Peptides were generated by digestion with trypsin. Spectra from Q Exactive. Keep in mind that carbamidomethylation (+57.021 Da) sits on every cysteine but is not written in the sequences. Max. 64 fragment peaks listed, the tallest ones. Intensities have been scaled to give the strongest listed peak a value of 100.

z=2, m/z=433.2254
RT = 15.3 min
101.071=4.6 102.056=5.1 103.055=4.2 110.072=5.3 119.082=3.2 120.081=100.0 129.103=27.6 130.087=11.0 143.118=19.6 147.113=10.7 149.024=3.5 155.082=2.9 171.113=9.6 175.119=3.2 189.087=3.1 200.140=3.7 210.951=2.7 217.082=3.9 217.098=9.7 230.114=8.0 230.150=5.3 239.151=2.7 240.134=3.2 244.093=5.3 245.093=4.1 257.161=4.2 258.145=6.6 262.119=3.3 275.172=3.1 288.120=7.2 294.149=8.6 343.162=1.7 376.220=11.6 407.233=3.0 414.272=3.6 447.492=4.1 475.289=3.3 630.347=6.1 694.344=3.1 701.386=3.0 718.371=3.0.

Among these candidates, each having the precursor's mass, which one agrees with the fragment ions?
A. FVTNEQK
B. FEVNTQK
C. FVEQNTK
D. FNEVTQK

FNEVTQK (D). Tally of matched b and y ions: 3 for A, 4 for B, 2 for C and 6 for D.

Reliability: 99%
Fragment annotation: 101.07 Q immonium, 102.06 E immonium, 120.08 F immonium, 129.10 y1-H2O+, 130.09 y1-NH3+, 147.11 y1+, 230.11 internal TQ, 244.09 internal NE, 245.09 b2-NH3+, 257.16 y2-H2O+, 258.15 y2-NH3+, 262.12 b2+, 275.17 y2+, 343.16 internal NEV, 376.22 y3+, 475.29 y4+, 718.37 y6+